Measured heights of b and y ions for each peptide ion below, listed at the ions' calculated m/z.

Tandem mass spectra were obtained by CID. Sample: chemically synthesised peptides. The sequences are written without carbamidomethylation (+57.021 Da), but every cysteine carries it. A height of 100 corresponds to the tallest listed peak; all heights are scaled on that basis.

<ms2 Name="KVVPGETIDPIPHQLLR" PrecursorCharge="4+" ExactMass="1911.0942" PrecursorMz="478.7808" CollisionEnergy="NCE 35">
<masses>175.119 228.171 288.203 305.682 325.203 327.239 333.706 356.205 363.545 382.232 401.287 412.747 424.292 434.922 438.774 461.926 470.261 487.301 529.346 544.814 562.318 575.329 595.340 601.356 610.356 651.880 711.404 763.457 824.488</masses>
<heights>1 1 1 2 10 25 2 6 6 15 12 18 2 14 2 9 100 70 13 84 1 2 12 16 8 7 9 11 1</heights>
<ann>"y1" "b2" "y2" "b6^2" "y8^3" "b3" "y5^2" "b7^2" "y9^3" "y6^2" "y3" "b8^2" "b4" "y11^3" "y7^2" "b13^3" "b9^2" "y8^2" "y4" "y9^2" "y15^3" "b11^2" "y16^3" "y10^2" "b6" "y11^2" "b7" "y6" "b8"</ann>
</ms2>

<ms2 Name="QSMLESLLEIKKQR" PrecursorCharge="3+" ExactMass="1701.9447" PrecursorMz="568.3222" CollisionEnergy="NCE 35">
<masses>303.178 336.729 401.251 431.272 457.793 514.335 557.851 559.367 622.372 678.914 744.434 787.950 801.494</masses>
<heights>3 12 6 12 12 15 100 26 74 47 24 9 3</heights>
<ann>"y2" "y5^2" "y6^2" "y3" "y7^2" "y8^2" "y9^2" "y4" "y10^2" "y11^2" "y12^2" "y13^2" "y6"</ann>
</ms2>

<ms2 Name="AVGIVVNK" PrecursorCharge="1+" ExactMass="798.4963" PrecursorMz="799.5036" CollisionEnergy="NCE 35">
<masses>228.134 261.156 341.218 360.224 440.287 459.293 539.355 572.377 629.398 653.398 728.466</masses>
<heights>2 23 57 56 100 52 49 10 54 36 5</heights>
<ann>"b3" "y2" "b4" "y3" "b5" "y4" "b6" "y5" "y6" "b7" "y7"</ann>
</ms2>

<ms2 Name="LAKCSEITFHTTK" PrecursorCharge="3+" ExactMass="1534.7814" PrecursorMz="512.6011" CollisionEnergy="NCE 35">
<masses>157.115 175.108 185.128 243.637 248.160 313.223 317.171 345.168 349.208 367.695 401.710 424.237 452.234 473.254 486.267 488.759 525.768 532.275 560.286 594.298 612.290 633.336 644.821 676.337 689.329 695.345 711.856 734.383 802.413 847.467 903.460</masses>
<heights>4 2 7 9 9 7 13 20 33 35 4 52 26 11 39 11 4 7 4 20 54 52 22 100 61 26 70 83 13 15 4</heights>
<ann>"b3^2" "y3^2" "b2" "y4^2" "y2" "b3" "y5^2" "b6^2" "y3" "y6^2" "b7^2" "y7^2" "b8^2" "b4" "y4" "y8^2" "b9^2" "y9^2" "b5" "b10^2" "y10^2" "y5" "b11^2" "y11^2" "b6" "b12^2" "y12^2" "y6" "b7" "y7" "b8"</ann>
</ms2>

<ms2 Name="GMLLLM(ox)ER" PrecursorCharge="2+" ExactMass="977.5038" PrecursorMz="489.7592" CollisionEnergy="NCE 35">
<masses>175.119 189.069 302.153 304.162 339.186 395.728 415.237 451.197 461.248 528.321 564.281 675.357 677.365 790.449 804.399</masses>
<heights>3 16 45 15 4 85 50 46 3 29 100 13 70 34 5</heights>
<ann>"y1" "b2" "b3" "y2" "y5^2" "y6^2" "b4" "y3" "y7^2" "b5" "y4" "b6" "y5" "y6" "b7"</ann>
</ms2>

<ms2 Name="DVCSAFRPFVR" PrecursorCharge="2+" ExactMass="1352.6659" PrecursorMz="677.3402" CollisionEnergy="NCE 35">
<masses>215.103 375.133 446.761 462.165 467.216 490.277 518.309 570.293 619.827 821.478 836.372 892.515 1080.493 1179.562</masses>
<heights>1 3 2 1 1 4 19 6 100 1 10 1 2 11</heights>
<ann>"b2" "b3" "y7^2" "b4" "b8^2" "y8^2" "y4" "y9^2" "y10^2" "y6" "b7" "y7" "b9" "b10"</ann>
</ms2>

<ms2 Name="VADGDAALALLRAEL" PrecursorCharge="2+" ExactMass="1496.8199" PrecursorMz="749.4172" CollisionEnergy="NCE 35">
<masses>261.145 286.140 332.182 458.188 488.283 529.225 583.830 600.262 601.367 619.349 683.870 713.346 714.451 784.384 785.488 897.468 898.572 969.609 1010.552 1040.646 1155.673 1166.653 1212.695 1237.690 1327.722</masses>
<heights>2 1 5 4 46 4 25 8 33 12 100 17 34 16 44 21 30 14 29 7 1 31 2 18 2</heights>
<ann>"y2" "b3" "y3" "b5" "y4" "b6" "b12^2" "b7" "y5" "b13^2" "b14^2" "b8" "y6" "b9" "y7" "b10" "y8" "y9" "b11" "y10" "y11" "b12" "y12" "b13" "y13"</ann>
</ms2>

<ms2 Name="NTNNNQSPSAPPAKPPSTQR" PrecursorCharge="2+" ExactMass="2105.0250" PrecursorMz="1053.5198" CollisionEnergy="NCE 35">
<masses>444.184 491.257 588.310 618.838 667.365 685.363 686.285 773.317 813.458 870.370 884.495 888.953 945.974 957.402 966.464 981.548 996.498 1028.439 1078.600 1125.492 1149.637 1236.670 1293.582 1333.722 1420.754 1421.677 1931.921</masses>
<heights>2 2 3 2 5 100 24 3 8 1 2 3 7 4 1 8 2 9 68 1 6 3 3 21 10 11 2</heights>
<ann>"b4" "y4" "y5" "y12^2" "y13^2" "y6" "b6" "b7" "y7" "b8" "y8" "y17^2" "y18^2" "b9" "b19^2" "y9" "y19^2" "b10" "y10" "b11" "y11" "y12" "b13" "y13" "y14" "b14" "b19"</ann>
</ms2>

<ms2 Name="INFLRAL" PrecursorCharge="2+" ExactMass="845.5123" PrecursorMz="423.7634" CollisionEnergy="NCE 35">
<masses>132.102 203.139 228.134 310.200 358.216 359.240 367.221 375.203 472.324 488.287 619.393 644.388 715.425 733.436</masses>
<heights>3 4 45 5 6 20 5 18 30 3 100 5 9 17</heights>
<ann>"y1" "y2" "b2" "y5^2" "b6^2" "y3" "y6^2" "b3" "y4" "b4" "y5" "b5" "b6" "y6"</ann>
</ms2>

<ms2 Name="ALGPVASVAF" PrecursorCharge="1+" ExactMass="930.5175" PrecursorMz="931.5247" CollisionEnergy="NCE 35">
<masses>339.203 438.271 494.261 509.308 596.340 690.382 695.409 747.404 766.446</masses>
<heights>3 16 4 29 17 16 100 49 94</heights>
<ann>"b4" "b5" "y5" "b6" "b7" "y7" "b8" "y8" "b9"</ann>
</ms2>